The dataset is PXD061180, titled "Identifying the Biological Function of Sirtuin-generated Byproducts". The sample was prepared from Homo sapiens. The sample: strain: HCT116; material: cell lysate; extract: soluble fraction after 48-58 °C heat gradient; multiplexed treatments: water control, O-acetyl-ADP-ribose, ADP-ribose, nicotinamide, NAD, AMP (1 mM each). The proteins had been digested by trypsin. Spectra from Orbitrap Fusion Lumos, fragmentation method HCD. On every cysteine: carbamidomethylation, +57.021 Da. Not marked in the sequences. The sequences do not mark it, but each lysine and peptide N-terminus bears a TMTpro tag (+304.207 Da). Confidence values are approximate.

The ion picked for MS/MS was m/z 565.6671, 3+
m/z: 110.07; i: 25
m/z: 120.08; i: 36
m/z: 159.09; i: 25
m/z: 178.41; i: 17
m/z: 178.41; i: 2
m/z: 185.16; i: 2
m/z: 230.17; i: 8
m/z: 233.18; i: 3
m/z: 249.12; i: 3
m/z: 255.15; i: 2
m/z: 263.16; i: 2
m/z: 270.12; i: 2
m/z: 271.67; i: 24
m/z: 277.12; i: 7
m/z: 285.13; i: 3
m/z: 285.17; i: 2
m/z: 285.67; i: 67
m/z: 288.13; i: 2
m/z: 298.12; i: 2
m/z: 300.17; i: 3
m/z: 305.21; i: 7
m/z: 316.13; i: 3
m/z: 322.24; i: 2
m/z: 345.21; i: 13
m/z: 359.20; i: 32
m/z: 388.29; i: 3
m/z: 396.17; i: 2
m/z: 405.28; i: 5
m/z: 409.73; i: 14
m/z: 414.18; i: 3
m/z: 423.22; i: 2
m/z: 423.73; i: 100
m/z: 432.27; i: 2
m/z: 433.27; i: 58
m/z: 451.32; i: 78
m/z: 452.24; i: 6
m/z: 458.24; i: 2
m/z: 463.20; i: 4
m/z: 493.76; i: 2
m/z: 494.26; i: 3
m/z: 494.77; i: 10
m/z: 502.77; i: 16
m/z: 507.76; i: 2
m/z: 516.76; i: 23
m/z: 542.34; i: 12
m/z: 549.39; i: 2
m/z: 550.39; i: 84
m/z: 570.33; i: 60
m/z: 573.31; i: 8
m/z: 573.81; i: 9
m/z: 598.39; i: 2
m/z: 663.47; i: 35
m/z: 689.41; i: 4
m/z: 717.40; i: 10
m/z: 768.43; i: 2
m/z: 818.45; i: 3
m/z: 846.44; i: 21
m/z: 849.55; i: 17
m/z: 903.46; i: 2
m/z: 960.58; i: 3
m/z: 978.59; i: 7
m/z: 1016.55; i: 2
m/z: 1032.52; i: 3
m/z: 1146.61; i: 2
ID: QHFEWLVK, 99%
Monoisotopic mass: 1693.9801 Da; Precursor error: -0.4 ppm; Share of listed intensity explained: 83%; Bonds covered: 7 of 7; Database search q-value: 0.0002; Protein's organism: Homo sapiens; Measured neutral mass: 1693.979 Da; Order not fixed by the main ion series: none
Marked peaks: 451.32 (y1); 550.39 (y2); 663.47 (y3); 849.55 (y4); 978.59 (y5); 433.27 (b1); 570.33 (b2); 285.67 (b2++); 717.40 (b3); 359.20 (b3++); 846.44 (b4); 423.73 (b4++); 1032.52 (b5); 516.76 (b5++); 573.31 (b6++); 960.58 (y5-H2O); 507.76 (b5-H2O++); 405.28 (a1); 542.34 (a2); 689.41 (a3); 818.45 (a4); 249.12 (int. FE-CO); 277.12 (int. FE); 285.13 (int. HF); 288.13 (int. EW-CO); 298.12 (int. EW-H2O); 300.17 (int. WL); 316.13 (int. EW); 396.17 (int. HFE-H2O); 414.18 (int. HFE); 463.20 (int. FEW); 110.07 (Imm-H); 120.08 (Imm-F); 159.09 (Imm-W); 305.21 (cleaved tag); 573.81 (b6++ isotope)